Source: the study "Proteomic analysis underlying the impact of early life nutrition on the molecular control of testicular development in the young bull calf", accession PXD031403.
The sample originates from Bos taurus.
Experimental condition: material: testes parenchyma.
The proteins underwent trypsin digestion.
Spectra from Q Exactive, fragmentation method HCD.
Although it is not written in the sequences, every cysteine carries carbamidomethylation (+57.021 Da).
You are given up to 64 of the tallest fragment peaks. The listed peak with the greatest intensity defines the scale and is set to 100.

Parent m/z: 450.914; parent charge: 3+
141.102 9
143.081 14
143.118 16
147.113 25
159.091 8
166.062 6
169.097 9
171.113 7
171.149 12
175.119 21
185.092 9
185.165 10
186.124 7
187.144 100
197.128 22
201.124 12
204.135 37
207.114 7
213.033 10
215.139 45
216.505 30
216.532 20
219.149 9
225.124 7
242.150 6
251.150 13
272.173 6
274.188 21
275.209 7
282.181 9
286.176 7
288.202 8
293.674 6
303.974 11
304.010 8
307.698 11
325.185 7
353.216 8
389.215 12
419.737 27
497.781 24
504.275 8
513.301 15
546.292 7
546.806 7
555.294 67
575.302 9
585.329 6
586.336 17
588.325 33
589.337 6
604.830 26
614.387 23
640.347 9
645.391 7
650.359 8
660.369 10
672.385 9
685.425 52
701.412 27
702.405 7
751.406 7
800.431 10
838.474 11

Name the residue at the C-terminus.
That is arginine (R).

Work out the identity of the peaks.
175.119 y1 +R, 288.202 y2 +L, 588.325 y4 +HY, 701.412 y5 +L, 838.474 y6 +H, 419.737 y6^2, 497.781 y8^2 +GV, 555.294 y9^2 +N[Deamidated], 604.830 y10^2 +V, 640.347 y11^2 +A, 143.081 b2 +AA, 242.150 b3 +V

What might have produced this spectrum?
AAVN[Deamidated]GVHLHYLR (0.99)

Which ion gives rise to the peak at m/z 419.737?
At m/z 419.737 the ion is y6^2, which denotes the last 6 residues (HLHYLR), charge 2+.

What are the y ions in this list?
y1, y2, y4, y5, y6, y8, y9, y10 and y11.